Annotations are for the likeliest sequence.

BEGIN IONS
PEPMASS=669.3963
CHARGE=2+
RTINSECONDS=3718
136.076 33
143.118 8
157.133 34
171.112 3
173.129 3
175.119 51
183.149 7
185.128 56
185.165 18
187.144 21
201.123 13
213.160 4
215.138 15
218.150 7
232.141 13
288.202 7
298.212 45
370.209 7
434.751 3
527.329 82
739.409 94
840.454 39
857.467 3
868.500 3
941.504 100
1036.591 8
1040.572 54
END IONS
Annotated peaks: 175.119: y1 +R; 288.202: y2 +L; 527.329: y5 +APA; 739.409: y7 +PD; 370.209: y7(2+); 840.454: y8 +T; 941.504: y9 +T; 1040.572: y10 +V; 185.128: b2 +AL; 298.212: b3 +I; 157.133: a2; 173.129: VT-CO internal; 185.165: IV-CO internal; 201.123: VT internal; 213.160: IV internal
Proposed peptides:
  ALIVTTPDAPALR	very strong, 99%
Mass error: +4.9 ppm
Intensity explained: 83%
Bond coverage: 8 of 12
Order not shown by the fragments: A1-L2, P7-D8, A9-A11

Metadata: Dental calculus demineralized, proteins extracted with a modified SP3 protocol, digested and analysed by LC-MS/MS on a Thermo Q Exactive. Conditions of this sample: organism: Homo sapiens (ancient); material: dental calculus; extract: demineralized, SP3 protein extraction. For digestion, trypsin was used. Recorded on Q Exactive.